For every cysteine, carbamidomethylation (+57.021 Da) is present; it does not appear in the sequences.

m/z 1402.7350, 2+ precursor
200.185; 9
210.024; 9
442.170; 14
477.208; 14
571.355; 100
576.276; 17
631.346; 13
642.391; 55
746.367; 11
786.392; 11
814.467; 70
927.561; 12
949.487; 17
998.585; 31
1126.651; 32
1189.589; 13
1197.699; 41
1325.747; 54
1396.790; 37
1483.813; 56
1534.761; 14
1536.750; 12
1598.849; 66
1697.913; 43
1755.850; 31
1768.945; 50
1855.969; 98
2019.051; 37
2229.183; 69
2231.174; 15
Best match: VSFGGQPLYSAVDSAGAAQAITAAPSLVR, probability 0.99
Mods: none; Mass error: +1.8 ppm; Matched intensity: 88%; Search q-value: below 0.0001; Protein: Type IV pilus biogenesis factor PilY1 (pilY1, Q9HVM8); Residues: 899-927; Organism: Pseudomonas aeruginosa; Residues the ladder does not order: V1-Q6, P7-L8, T22-A23, P25-R29
Identified fragments:
200.185; 9 <unknown>
210.024; 9 <unknown>
442.170; 14 <unknown>
477.208; 14 <unknown>
571.355; 100 <y5>
576.276; 17 <b6>
631.346; 13 <internal PLYSAV>
642.391; 55 <y6>
746.367; 11 <unknown>
786.392; 11 <unknown>
814.467; 70 <y8>
927.561; 12 <y9>
949.487; 17 <b9>
998.585; 31 <y10>
1126.651; 32 <y11>
1189.589; 13 <b12-NH3>
1197.699; 41 <y12>
1325.747; 54 <y14>
1396.790; 37 <y15>
1483.813; 56 <y16>
1534.761; 14 <unknown>
1536.750; 12 <b16>
1598.849; 66 <y17>
1697.913; 43 <y18>
1755.850; 31 <unknown>
1768.945; 50 <y19>
1855.969; 98 <y20>
2019.051; 37 <y21>
2229.183; 69 <y23>
2231.174; 15 <unknown>

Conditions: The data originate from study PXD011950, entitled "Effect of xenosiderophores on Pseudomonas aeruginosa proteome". Source species: Pseudomonas aeruginosa PAO1. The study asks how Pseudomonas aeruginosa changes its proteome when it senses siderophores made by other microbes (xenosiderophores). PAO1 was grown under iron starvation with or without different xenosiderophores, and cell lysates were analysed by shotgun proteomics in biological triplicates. Sample conditions: strain: PAO1; material: cell lysate; medium: iron-starvation medium. Enzyme: trypsin. The spectra were recorded on Q Exactive.